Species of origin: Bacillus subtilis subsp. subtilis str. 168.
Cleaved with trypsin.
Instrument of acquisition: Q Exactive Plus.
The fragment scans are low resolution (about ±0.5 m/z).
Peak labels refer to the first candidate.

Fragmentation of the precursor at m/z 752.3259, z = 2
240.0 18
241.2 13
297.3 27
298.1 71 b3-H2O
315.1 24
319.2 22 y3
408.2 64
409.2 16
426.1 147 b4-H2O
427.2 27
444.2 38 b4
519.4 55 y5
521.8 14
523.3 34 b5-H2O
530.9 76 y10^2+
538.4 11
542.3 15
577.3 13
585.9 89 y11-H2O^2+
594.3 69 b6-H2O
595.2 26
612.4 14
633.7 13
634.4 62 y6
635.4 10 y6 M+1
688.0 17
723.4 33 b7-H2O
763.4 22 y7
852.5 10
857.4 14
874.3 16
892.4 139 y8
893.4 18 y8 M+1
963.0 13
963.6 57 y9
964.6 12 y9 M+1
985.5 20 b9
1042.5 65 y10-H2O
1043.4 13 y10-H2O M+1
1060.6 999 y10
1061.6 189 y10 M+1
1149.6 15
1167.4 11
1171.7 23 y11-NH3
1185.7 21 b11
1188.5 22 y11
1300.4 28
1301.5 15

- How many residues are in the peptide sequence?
  14 residues long.

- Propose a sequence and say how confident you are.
  EGEQPAEEDSLDGK
Confidence: secure
Next best: none found

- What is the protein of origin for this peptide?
  Replicative helicase loading/DNA remodeling protein DnaB (dnaB, P07908), residues 297 to 310.

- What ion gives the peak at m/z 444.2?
  The peak at m/z 444.2 is b4: the first 4 residues (EGEQ), charge 1+.